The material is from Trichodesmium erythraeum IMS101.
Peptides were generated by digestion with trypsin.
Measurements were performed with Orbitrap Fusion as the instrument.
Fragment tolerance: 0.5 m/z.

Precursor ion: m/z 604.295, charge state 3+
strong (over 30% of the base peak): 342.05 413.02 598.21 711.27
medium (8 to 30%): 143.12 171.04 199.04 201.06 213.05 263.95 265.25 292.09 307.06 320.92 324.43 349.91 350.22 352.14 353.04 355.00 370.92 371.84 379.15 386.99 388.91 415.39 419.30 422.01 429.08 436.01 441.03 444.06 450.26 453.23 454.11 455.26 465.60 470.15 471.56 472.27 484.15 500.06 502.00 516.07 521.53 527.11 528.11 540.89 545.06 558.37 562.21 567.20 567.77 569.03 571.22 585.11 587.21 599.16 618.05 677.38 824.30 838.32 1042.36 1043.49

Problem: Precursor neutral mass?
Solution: The value is 1809.863 Da, the product of (m/z − 1.00728) and 3.

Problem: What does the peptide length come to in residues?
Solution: 17 residues.

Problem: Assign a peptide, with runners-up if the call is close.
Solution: GISPEDAVSMIISGFC[+57.0215]K - 0.99

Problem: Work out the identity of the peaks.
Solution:
143.12 → a2
171.04 → b2
307.06 → y2
413.02 → y7++
429.08 → b9++
454.11 → y3
484.15 → b5
571.22 → y10++ or a6
598.21 → y5
711.27 → y6
824.30 → y7
838.32 → b9-H2O
1042.36 → y9